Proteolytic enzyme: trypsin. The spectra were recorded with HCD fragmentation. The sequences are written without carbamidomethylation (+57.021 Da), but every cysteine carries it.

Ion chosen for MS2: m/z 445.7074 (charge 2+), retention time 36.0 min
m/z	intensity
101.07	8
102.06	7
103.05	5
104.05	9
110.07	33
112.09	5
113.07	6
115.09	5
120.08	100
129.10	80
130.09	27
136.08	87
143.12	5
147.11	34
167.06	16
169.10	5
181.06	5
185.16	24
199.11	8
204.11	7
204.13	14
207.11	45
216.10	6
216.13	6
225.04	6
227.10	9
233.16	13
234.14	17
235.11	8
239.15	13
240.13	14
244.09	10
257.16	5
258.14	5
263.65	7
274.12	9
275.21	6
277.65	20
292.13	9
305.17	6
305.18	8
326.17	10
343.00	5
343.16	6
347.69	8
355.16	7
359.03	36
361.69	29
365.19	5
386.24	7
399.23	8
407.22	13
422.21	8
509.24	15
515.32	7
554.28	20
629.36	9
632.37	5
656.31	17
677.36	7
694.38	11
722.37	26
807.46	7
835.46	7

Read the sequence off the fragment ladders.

The precursor m/z of 445.7074 at charge 2+ translates to a neutral mass of 889.400 Da.

Stepping through the y ions from the C-terminus, beginning from water plus a proton (19.018):
y1 147.11: +128.09 = K
y2 234.14: +87.03 = S
y3 365.19: +131.05 = M
y4 422.21: +57.02 = G
y5 509.24: +87.03 = S
y6 656.31: +147.07 = F
Difference between MH+ and the last y ion: 234.10 = possibly A + Y, or F + S, or H + P

From these steps alone: [234.10]FSGMSK.

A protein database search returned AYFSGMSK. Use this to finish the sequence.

234.10 Da is AY, whose residues add up to 234.100.
Its calculated mass is 889.400 Da, and the precursor gives 889.400.

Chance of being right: 99%
Annotated peaks:
104.05: imm(M)
120.08: imm(F)
129.10: y1-H2O+
130.09: y1-NH3+
136.08: imm(Y)
147.11: y1+
207.11: a2+
216.13: y2-H2O+
234.14: y2+
235.11: b2+
274.12: int FSG-H2O
292.13: int FSG
365.19: y3+
422.21: y4+
509.24: y5+
656.31: y6+